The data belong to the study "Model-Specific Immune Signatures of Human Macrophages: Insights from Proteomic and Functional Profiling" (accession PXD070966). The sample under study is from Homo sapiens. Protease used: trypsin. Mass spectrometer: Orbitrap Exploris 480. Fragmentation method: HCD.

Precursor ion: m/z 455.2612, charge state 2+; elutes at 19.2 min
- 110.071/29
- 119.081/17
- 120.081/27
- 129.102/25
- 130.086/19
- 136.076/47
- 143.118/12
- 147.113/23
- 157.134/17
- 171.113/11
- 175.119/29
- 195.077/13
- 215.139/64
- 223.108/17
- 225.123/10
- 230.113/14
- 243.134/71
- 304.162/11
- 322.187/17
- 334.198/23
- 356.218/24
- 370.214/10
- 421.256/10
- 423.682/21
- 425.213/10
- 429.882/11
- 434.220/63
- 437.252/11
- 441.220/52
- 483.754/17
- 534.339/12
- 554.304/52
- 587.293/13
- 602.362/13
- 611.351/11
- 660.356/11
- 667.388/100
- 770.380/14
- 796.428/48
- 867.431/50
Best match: LELLHER, probability 99%
Modifications: none
Mass error: -0.1 ppm
Bonds covered: 6 of 6
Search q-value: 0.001
Protein: Girdin (CCDC88A, Q3V6T2)
Residues: 1163-1169
Species: Homo sapiens
Precursor neutral mass: 908.508 Da
Ions assigned: H immonium (110.071); y1 (175.119); a2 (215.139); b2-H2O (225.123); b2 (243.134); y2 (304.162); y5^2 (334.198); b3 (356.218); y3 (441.220); y4 (554.304); y5 (667.388); y6 (796.428)